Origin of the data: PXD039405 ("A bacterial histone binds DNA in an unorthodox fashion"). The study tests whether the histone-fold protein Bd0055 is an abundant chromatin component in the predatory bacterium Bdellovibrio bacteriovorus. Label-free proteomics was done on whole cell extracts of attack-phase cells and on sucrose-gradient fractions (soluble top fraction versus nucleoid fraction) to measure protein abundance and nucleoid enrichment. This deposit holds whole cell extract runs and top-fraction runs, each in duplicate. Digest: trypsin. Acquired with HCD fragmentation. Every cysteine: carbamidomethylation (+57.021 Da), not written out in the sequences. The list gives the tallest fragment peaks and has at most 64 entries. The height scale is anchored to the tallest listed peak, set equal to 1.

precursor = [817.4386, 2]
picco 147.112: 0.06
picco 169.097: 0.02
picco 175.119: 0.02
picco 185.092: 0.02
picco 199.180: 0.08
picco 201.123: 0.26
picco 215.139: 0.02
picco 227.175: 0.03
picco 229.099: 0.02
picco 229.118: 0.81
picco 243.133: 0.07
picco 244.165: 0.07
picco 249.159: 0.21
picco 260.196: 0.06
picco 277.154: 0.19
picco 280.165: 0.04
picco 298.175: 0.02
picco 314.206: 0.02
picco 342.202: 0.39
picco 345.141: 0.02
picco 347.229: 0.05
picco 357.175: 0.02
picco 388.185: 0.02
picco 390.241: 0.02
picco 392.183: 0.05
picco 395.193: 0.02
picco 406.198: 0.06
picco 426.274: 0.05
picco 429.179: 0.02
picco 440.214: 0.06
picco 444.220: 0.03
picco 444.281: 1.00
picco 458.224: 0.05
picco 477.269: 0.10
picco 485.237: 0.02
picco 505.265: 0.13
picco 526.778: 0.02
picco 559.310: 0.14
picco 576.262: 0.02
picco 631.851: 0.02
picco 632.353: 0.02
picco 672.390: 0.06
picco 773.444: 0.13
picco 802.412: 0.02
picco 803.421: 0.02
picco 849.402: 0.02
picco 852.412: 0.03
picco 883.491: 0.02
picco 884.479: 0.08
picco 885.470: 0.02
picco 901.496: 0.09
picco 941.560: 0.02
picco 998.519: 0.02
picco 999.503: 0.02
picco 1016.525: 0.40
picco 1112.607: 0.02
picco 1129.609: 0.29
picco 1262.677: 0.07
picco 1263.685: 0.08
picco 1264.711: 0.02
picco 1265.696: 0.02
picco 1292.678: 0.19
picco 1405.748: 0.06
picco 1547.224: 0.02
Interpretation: VELYIDQTIDPSIK
Confidence: 99%
Close rivals: none
PTMs: none
Calculated monoisotopic mass: 1632.8611 Da
Mass error: +1.0 ppm
Intensity explained: 87%
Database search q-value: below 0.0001
Protein's organism: Bdellovibrio bacteriovorus
Identified fragments:
picco 147.112: 0.06 y1
picco 169.097: 0.02 n/a
picco 175.119: 0.02 n/a
picco 185.092: 0.02 int(PS)
picco 199.180: 0.08 n/a
picco 201.123: 0.26 a2
picco 215.139: 0.02 int(TI)
picco 227.175: 0.03 n/a
picco 229.099: 0.02 n/a
picco 229.118: 0.81 b2
picco 243.133: 0.07 int(EL)
picco 244.165: 0.07 n/a
picco 249.159: 0.21 int(LY-CO)
picco 260.196: 0.06 y2
picco 277.154: 0.19 int(LY)
picco 280.165: 0.04 int(PSI-H2O)
picco 298.175: 0.02 int(PSI)
picco 314.206: 0.02 a3
picco 342.202: 0.39 b3
picco 345.141: 0.02 int(DQT)
picco 347.229: 0.05 y3
picco 357.175: 0.02 int(IDQ)
picco 388.185: 0.02 int(ELY-H2O)
picco 390.241: 0.02 int(LYI)
picco 392.183: 0.05 int(YID)
picco 395.193: 0.02 n/a
picco 406.198: 0.06 int(ELY)
picco 426.274: 0.05 y4-H2O
picco 429.179: 0.02 n/a
picco 440.214: 0.06 n/a
picco 444.220: 0.03 n/a
picco 444.281: 1.00 y4
picco 458.224: 0.05 int(IDQT)
picco 477.269: 0.10 a4
picco 485.237: 0.02 n/a
picco 505.265: 0.13 b4
picco 526.778: 0.02 n/a
picco 559.310: 0.14 y5
picco 576.262: 0.02 n/a
picco 631.851: 0.02 n/a
picco 632.353: 0.02 n/a
picco 672.390: 0.06 y6
picco 773.444: 0.13 y7
picco 802.412: 0.02 n/a
picco 803.421: 0.02 n/a
picco 849.402: 0.02 n/a
picco 852.412: 0.03 n/a
picco 883.491: 0.02 y8-H2O
picco 884.479: 0.08 y8-NH3
picco 885.470: 0.02 n/a
picco 901.496: 0.09 y8
picco 941.560: 0.02 n/a
picco 998.519: 0.02 y9-H2O
picco 999.503: 0.02 y9-NH3
picco 1016.525: 0.40 y9
picco 1112.607: 0.02 n/a
picco 1129.609: 0.29 y10
picco 1262.677: 0.07 n/a
picco 1263.685: 0.08 n/a
picco 1264.711: 0.02 n/a
picco 1265.696: 0.02 n/a
picco 1292.678: 0.19 y11
picco 1405.748: 0.06 y12
picco 1547.224: 0.02 n/a